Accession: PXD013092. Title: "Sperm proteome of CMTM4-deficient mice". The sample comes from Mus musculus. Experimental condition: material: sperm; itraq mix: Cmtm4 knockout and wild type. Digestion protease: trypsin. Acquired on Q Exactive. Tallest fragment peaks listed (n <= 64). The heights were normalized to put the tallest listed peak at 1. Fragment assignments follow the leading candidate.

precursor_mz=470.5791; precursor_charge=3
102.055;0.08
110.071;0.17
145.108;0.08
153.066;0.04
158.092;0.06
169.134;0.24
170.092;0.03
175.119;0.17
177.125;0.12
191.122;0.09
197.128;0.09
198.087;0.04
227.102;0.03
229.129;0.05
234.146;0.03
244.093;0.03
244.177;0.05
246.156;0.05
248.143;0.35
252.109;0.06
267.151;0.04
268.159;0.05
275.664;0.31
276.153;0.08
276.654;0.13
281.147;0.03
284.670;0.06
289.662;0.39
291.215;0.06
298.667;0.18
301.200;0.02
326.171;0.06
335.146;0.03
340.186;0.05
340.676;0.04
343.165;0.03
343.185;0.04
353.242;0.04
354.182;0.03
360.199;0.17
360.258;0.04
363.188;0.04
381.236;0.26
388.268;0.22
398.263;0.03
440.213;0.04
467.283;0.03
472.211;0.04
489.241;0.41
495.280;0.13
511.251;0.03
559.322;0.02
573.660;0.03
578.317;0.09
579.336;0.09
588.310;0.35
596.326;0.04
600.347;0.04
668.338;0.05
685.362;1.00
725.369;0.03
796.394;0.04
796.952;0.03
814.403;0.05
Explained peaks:
- y1 +R, 175.119
- y2 +A, 246.156
- y3 +N, 360.199
- y4 +E, 489.241
- y5 +V, 588.310
- y6 +P, 685.362
- y6 2+, 343.185
- y7 +E, 814.403
- b1 +[iTRAQ4plex]-V, 244.177
- b2 +H, 381.236
- b2 2+, 191.122
- b3 +N, 495.280
- b3 2+, 248.143
- b4 +T, 596.326
- b4 2+, 298.667
- b5 +E, 725.369
- b5 2+, 363.188
- y1-NH3, 158.092
- y2-NH3, 229.129
- y4-NH3, 472.211
- y6-NH3, 668.338
- y7-H2O, 796.394
- b4-H2O, 578.317
- b4-H2O 2+, 289.662
- b5-H2O 2+, 354.182
- a2, 353.242
- a3, 467.283
- PV-CO internal, 169.134
- PV internal, 197.128
- EP internal, 227.102
- EN internal, 244.093
- HN internal, 252.109
- EPV internal, 326.171
- PVEN internal, 440.213
- PVENA internal, 511.251
- immonium E, 102.055
- immonium H, 110.071
- intact tag, 145.108
Sequence: [iTRAQ4plex]-VHNTEPVENAR 0.99
Modifications: an iTRAQ 4-plex tag on the N-terminus | Calculated monoisotopic mass: 1408.7181 Da | Mass error: -1.8 ppm | Backbone bonds with an ion: 10 of 10 | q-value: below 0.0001 | Protein: Nucleobindin-2 (Nucb2, P81117) | Order not shown by the fragments: none